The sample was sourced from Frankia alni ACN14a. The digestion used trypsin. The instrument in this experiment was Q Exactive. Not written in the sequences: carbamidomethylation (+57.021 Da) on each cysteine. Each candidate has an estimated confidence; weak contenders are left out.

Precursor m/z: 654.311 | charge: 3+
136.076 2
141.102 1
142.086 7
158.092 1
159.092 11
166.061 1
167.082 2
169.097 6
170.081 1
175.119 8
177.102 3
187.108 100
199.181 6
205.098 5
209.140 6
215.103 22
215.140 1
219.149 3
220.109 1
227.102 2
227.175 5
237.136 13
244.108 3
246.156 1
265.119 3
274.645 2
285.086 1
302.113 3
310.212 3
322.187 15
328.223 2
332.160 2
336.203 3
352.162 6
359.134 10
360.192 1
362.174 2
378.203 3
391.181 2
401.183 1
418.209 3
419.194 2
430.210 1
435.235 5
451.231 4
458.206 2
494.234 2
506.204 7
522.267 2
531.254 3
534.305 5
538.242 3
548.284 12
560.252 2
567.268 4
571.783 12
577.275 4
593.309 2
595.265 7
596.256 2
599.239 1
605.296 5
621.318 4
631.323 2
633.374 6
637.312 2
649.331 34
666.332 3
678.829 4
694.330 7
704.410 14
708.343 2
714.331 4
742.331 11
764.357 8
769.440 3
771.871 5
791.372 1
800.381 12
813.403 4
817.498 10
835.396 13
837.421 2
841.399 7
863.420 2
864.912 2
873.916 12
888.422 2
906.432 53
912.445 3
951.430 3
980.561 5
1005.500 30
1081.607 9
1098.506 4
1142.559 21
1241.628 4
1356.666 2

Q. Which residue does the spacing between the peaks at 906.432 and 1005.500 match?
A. The match is valine (V): gap 99.068, residue mass 99.068.

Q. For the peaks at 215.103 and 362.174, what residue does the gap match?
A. The gap equals 147.071 and corresponds to phenylalanine (F), which has a residue mass of 147.068.

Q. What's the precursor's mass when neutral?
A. 1959.911 Da, where the mass equals 3 times (m/z − 1.00728).

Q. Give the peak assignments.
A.
y1-NH3	158.092
immonium W	159.092
y1	175.119
int FG-CO	177.102
a2	187.108
int FG	205.098
int VH-CO	209.140
b2	215.103
int PE	227.102
int VH	237.136
int GW	244.108
y4^2+	274.645
int WD	302.113
y2	322.187
int VHV	336.203
int DVH	352.162
int GWD	359.134
b3	362.174
b4-H2O	401.183
b4	419.194
y3	451.231
int GWDV	458.206
int FGWD	506.204
y4-NH3	531.254
int WDVH	538.242
y4	548.284
y10^2+	571.783
y11^2+	621.318
y5-H2O	631.323
y5	649.331
y12^2+	678.829
y6	764.357
y13^2+	771.871
y14-H2O^2+	791.372
y14^2+	800.381
y7	835.396
y15-H2O^2+	864.912
y15^2+	873.916
y8-H2O	888.422
y8	906.432
y9	1005.500
y10	1142.559
y11	1241.628
y12	1356.666

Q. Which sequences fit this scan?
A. DVFGWDVHVAADTPEFR, 99%

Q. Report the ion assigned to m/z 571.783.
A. m/z 571.783, ion y10^2+, the last 10 residues (HVAADTPEFR), charge 2+.

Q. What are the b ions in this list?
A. b2, b3 and b4.